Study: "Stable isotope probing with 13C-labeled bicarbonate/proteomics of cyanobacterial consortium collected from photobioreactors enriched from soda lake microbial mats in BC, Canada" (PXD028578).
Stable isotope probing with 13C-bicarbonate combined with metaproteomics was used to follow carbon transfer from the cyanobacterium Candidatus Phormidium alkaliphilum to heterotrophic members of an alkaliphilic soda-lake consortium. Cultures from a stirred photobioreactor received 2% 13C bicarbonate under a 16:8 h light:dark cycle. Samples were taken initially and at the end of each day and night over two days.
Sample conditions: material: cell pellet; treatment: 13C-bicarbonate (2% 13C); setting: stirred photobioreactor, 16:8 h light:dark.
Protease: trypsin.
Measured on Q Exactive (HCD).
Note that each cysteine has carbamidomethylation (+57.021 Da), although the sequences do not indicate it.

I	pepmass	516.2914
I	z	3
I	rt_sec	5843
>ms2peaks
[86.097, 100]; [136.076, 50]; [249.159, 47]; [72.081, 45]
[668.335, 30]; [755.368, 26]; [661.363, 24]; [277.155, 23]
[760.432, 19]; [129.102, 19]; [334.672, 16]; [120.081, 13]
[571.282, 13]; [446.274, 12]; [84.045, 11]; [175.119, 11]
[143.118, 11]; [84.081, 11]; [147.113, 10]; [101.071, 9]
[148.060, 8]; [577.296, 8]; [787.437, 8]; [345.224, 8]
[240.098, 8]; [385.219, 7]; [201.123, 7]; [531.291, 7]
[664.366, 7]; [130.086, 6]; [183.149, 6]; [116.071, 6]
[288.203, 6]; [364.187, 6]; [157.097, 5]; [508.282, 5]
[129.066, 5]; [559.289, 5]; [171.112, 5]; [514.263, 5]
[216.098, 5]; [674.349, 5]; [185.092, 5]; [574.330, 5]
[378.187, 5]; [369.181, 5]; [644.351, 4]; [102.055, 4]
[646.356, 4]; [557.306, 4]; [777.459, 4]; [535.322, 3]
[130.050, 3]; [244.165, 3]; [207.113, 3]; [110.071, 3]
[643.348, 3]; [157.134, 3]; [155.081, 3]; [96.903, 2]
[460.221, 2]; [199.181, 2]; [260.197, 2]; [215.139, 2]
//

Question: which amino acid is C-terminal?
R (arginine).

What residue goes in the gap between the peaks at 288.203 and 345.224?
It works out to 57.021, which fits glycine (G) (residue mass 57.021).

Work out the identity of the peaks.
* 86.097 = imm(L/I)
* 136.076 = imm(Y)
* 72.081 = imm(V)
* 661.363 = y6
* 760.432 = y7
* 446.274 = y4
* 84.045 = imm(Q-NH3)
* 175.119 = y1
* 143.118 = internal GL-CO
* 84.081 = imm(K-NH3)
* 101.071 = imm(Q)
* 577.296 = b5
* 787.437 = b7
* 345.224 = y3
* 385.219 = b7-H2O++
* 288.203 = y2
* 559.289 = b5-H2O
* 171.112 = internal GL
* 216.098 = internal SQ
* 674.349 = b6
* 574.330 = y5
* 646.356 = a6
* 557.306 = y5-NH3
* 643.348 = y6-H2O

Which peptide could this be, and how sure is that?
VKAYDPIVSQTGLR
Confidence: very high, 98%

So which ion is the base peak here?
Peak at m/z 86.097, assigned imm(L/I): the immonium ion of leucine or isoleucine.

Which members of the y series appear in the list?
y1, y2, y3, y4, y5, y6 and y7.